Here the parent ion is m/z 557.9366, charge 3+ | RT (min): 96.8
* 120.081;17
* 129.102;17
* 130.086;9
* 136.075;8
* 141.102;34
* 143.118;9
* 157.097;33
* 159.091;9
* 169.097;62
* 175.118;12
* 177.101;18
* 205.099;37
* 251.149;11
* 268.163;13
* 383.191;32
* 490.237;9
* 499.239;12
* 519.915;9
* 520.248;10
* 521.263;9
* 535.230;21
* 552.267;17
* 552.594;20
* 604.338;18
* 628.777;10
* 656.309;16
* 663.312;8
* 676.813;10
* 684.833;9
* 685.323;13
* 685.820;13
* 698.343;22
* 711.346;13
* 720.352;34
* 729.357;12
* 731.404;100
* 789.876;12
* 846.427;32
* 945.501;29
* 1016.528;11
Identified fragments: y14²⁺ = 684.833 | y15²⁺ +A = 720.352 | b9 = 846.427 | y1-H2O = 129.102 | y1-NH3 = 130.086 | y15-H2O²⁺ = 711.346 | a2 = 205.099 | p-NH3³⁺ = 552.267
Top candidate: TMAGGITTIAGEAIAEK with a calcium ion in place of two protons (+37.947 Da); the site is not settled [40%] or another sequence or form [60%]
Precursor neutral mass: 1670.788 Da

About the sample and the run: The sample material stems from Bacillus atrophaeus ATCC 9372. Conditions of this sample: strain: ATCC 9372; material: spores; extract: SDS-PAGE single band, trypsin digest. Protein cleavage by trypsin. The measurements were made on Q Exactive HF.